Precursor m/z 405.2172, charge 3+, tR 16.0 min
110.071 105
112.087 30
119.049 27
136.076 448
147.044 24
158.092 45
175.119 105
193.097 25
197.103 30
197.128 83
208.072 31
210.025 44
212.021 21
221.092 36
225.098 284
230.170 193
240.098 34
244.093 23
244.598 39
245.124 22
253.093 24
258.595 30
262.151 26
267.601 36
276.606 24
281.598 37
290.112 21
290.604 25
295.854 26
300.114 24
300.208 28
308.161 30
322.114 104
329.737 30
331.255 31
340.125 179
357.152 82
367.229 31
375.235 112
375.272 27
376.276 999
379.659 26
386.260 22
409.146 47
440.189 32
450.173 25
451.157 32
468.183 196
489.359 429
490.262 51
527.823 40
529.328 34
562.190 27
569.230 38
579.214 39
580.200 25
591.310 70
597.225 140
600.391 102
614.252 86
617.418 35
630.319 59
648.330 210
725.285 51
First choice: SHDQEQLK[TMT6plex]
Probability correct: 0.99
Calculated monoisotopic mass: 1212.6302 Da; Cleavages seen: 6 of 7; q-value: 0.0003; From protein: Acyl-coenzyme A synthetase ACSM3, mitochondrial (Acsm3, Q3UNX5); Location: 526-533; Measured neutral mass: 1212.630 Da; Order taken from the database: S1-H2
Annotated peaks:
  110.071 H immonium
  197.103 a2
  225.098 b2
  230.170 intact tag
  244.093 int(DQ)
  253.093 int(HD)
  290.112 b5-H2O²⁺
  290.604 b5-NH3²⁺
  322.114 b3-H2O
  340.125 b3
  376.276 y1
  440.189 a4
  450.173 b4-H2O
  451.157 b4-NH3
  468.183 b4
  489.359 y2
  569.230 a5
  579.214 b5-H2O
  580.200 b5-NH3
  597.225 b5
  600.391 y3-NH3
  617.418 y3
  725.285 b6

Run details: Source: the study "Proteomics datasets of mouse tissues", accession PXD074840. The sample originates from Mus musculus. Experimental condition: strain: C57BL/6N; sex: male and female mixed in TMT set. Protein cleavage by trypsin. The instrument in this experiment was Orbitrap Exploris 240; ions were fragmented by HCD.